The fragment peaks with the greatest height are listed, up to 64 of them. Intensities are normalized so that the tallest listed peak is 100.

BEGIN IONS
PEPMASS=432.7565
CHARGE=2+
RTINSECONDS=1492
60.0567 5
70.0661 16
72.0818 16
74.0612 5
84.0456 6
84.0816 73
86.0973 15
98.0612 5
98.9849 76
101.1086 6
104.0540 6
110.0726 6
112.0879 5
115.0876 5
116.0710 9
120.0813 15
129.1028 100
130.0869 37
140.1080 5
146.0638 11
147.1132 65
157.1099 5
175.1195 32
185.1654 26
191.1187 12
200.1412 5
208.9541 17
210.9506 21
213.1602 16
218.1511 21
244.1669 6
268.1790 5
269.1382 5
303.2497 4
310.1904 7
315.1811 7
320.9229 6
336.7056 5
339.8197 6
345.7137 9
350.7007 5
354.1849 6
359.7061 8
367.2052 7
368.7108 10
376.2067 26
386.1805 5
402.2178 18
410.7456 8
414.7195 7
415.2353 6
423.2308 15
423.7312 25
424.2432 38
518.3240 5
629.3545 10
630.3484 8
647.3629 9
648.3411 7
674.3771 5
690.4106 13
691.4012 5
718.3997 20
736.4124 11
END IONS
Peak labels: 147.1132 (y1+ +K); 218.1511 (y2+ +A); 736.4124 (y6+); 368.7108 (y6++); 647.3629 (b5+); 718.3997 (b6+ +A); 359.7061 (b6++); 129.1028 (y1-H2O+); 130.0869 (y1-NH3+); 200.1412 (y2-H2O+); 268.1790 (b2-NH3+); 629.3545 (b5-H2O+); 315.1811 (b5-H2O++); 350.7007 (b6-H2O++); 101.1086 (a1+); 690.4106 (a6+); 424.2432 (parent-NH3++); 74.0612 (imm(T)); 84.0816 (imm(K-NH3)); 112.0879 (imm(R-NH3)); 120.0813 (imm(F))
Peptide call: KRNFTAK
Probability: 90%
Monoisotopic mass: 863.4977 Da
Share of listed intensity explained: 48%
Cleavages seen: 3 of 6
Neutral mass: 863.498 Da

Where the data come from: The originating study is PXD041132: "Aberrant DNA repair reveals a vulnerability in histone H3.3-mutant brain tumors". The sample analysed here came from Homo sapiens. Enzymatic digestion was performed using trypsin. The instrument was Q Exactive HF, and the fragmentation method was HCD.